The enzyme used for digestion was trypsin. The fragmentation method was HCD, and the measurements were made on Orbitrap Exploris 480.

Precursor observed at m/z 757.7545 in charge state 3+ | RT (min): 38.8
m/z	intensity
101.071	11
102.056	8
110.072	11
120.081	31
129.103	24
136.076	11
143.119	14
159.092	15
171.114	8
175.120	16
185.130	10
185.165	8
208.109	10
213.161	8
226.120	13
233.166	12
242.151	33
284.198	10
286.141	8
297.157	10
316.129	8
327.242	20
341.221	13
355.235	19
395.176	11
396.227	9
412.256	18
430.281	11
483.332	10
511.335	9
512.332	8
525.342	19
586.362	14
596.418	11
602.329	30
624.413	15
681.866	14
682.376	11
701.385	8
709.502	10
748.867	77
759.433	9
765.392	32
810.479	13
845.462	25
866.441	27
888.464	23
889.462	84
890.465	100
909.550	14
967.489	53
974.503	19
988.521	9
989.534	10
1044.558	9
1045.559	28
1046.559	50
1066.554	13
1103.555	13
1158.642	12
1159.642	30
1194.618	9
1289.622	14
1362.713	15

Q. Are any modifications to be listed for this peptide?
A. Modifications to report: none.

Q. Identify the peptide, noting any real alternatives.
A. VLQALVADVPAGAVTTYGDLAAR - 99%

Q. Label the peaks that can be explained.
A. 101.071 is imm Q, 136.076 is imm Y, 175.120 is y1, 185.165 is a2, 213.161 is b2, 226.120 is internal PAG, 284.198 is internal ALV, 286.141 is internal VAD, 297.157 is internal PAGA, 341.221 is b3, 355.235 is internal ALVA, 396.227 is internal PAGAV, 412.256 is b4, 430.281 is y4, 525.342 is b5, 602.329 is y6, 624.413 is b6, 681.866 is y14^2, 765.392 is y7, 810.479 is b8, 866.441 is y8, 909.550 is b9, 967.489 is y9, 1066.554 is y10, 1194.618 is y12, 1362.713 is y14
Probably mixed in: KAAVILISDGEANVGMDPVTAAK (3+, m/z 757.41): 483.332 is b5, 586.362 is y6, 596.418 is b6, 701.385 is y7, 709.502 is b7, 988.521 is y10